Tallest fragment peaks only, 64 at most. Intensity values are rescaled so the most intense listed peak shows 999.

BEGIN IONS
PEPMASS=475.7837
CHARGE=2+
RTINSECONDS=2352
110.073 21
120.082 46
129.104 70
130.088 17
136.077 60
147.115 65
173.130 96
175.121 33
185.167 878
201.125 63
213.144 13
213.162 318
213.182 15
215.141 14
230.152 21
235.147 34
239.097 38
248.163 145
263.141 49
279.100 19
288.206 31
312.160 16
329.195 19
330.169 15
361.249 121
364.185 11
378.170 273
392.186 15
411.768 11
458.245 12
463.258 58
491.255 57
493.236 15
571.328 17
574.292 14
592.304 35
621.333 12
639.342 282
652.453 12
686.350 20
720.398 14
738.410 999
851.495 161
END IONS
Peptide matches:
  VIVYDITK (confidence 99%)
Formula: C45H75N9O13 | Calculated mass: 949.5484 Da | Error: +4.6 ppm | Protein match: Ras-related protein Rab-31 (RAB31, Q13636) | Neutral mass: 949.553 Da | Order not fixed by the main ion series: Y4-D5
Marked peaks:
y1 147.115
y2 248.163
y3 361.249
y5 639.342
y6 738.410
y7 851.495
b2 213.162
y1-H2O 129.104
y1-NH3 130.088
y2-H2O 230.152
y5-H2O 621.333
y6-H2O 720.398
a2 185.167
IT internal 215.141
VY-CO internal 235.147
VY internal 263.141
YD internal 279.100
DIT-H2O internal 312.160
DIT internal 330.169
VYD internal 378.170
YDI internal 392.186
IVYD internal 491.255
YDIT internal 493.236
immonium Y 136.077

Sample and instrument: Species: Homo sapiens. Fragmentation technique: HCD.